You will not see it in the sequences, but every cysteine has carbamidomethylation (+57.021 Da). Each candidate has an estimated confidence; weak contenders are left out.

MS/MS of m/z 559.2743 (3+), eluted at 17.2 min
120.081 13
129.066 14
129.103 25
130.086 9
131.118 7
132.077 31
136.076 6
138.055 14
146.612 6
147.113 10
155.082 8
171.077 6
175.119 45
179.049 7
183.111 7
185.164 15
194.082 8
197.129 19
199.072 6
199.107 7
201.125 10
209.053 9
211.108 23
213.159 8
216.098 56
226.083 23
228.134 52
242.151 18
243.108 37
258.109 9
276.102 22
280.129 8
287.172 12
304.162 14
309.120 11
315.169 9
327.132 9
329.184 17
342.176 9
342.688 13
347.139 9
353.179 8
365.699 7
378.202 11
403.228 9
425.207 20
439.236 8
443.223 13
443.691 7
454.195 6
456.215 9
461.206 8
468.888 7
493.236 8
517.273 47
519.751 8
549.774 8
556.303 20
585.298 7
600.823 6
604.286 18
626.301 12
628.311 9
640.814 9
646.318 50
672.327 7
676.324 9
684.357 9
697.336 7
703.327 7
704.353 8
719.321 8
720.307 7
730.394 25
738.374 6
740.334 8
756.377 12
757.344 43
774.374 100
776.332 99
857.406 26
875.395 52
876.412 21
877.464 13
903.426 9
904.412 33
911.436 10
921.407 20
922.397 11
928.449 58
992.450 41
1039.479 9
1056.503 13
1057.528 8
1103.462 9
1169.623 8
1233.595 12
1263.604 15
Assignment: VQSQLQAM(ox)QENVER [99%]
Molecular formula: C67H114N22O26S
Error: +0.9 ppm
Explained intensity: 42%
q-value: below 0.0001
Precursor neutral mass: 1674.801 Da
Order taken from the database: V1-Q2
Peak labels:
y1: 175.119
b2-NH3: 211.108
b2: 228.134
a3: 287.172
y2: 304.162
b3: 315.169
internal SQL: 329.184
internal QAM(ox): 347.139
y3: 403.228
b4-H2O: 425.207
b4: 443.223
y7^2+: 461.206
y4: 517.273
b5: 556.303
y5-H2O: 628.311
y5: 646.318
y11-H2O^2+: 672.327
b6: 684.357
b7-NH3: 738.374
y6-H2O: 756.377
y6-NH3: 757.344
y6: 774.374
y7-CH4SO: 857.406
y7: 921.407
y8-CH4SO: 928.449
y8: 992.450
y9-CH4SO: 1056.503
y9-NH3: 1103.462
y10: 1233.595

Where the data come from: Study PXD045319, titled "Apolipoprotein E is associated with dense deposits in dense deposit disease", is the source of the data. Organism(s): Homo sapiens. Recorded for this sample: material: laser-microdissected glomeruli (FFPE kidney biopsy). Digestion protease: trypsin.